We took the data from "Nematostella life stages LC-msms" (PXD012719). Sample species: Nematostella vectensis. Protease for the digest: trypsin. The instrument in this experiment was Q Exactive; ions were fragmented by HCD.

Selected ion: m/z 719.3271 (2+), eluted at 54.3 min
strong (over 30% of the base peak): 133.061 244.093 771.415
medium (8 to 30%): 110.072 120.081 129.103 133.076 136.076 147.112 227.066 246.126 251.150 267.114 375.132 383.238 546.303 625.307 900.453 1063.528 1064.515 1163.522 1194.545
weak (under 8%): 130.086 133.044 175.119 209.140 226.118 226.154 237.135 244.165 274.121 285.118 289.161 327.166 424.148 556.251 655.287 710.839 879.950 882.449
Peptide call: DQMYEPQYHVK (very strong)
Formula: C64H92N16O20S
Matched intensity: 65%
Cleavages seen: 7 of 10
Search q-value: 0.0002
Observed mass: 1436.640 Da
Peak identities: H immonium at 110.072, y1-H2O at 129.103, y1-NH3 at 130.086, Y immonium at 136.076, y1 at 147.112, internal-HV-CO at 209.140, internal-PQ at 226.118, b2-NH3 at 227.066, internal-HV at 237.135, b2 at 244.093, b3 at 375.132, y3 at 383.238, y4 at 546.303, internal-PQYHV at 625.307, y6 at 771.415, y7-H2O at 882.449, y7 at 900.453, y8 at 1063.528, y9 at 1194.545